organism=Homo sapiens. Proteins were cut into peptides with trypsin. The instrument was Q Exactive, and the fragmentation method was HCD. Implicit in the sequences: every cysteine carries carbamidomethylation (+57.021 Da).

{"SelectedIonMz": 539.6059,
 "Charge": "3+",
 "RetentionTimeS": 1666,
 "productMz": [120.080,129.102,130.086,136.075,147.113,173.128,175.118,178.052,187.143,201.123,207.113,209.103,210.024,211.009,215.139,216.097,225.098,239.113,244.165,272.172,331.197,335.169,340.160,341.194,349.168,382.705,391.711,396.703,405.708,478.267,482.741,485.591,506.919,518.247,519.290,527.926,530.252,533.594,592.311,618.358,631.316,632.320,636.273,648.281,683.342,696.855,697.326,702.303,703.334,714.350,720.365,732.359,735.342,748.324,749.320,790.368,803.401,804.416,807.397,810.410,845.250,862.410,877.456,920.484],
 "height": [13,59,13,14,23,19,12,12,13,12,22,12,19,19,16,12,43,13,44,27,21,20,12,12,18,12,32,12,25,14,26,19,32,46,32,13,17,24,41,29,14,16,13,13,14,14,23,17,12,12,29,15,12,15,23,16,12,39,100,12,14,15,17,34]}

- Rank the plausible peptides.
  SHKNTELSQNFSPK (almost certain)

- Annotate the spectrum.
  F immonium at 120.080, y1-H2O at 129.102, y1-NH3 at 130.086, y1 at 147.113, b2 at 225.098, y2 at 244.165, y3 at 331.197, b6-H2O(2+) at 340.160, b6(2+) at 349.168, b7-H2O(2+) at 396.703, b7(2+) at 405.708, y4 at 478.267, y5 at 592.311, y12(2+) at 696.855, b6 at 697.326, y6-NH3 at 703.334, y6 at 720.365, y7-NH3 at 790.368, y7 at 807.397, b7 at 810.410, y8 at 920.484

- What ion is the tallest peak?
  Ion y7 is the peak at m/z 807.397: the last 7 residues (SQNFSPK), charge 1+.

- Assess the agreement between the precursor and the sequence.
  Theory gives m/z 539.6058; the error is then +0.3 ppm.

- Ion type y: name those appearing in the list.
  y1, y2, y3, y4, y5, y6, y7, y8 and y12.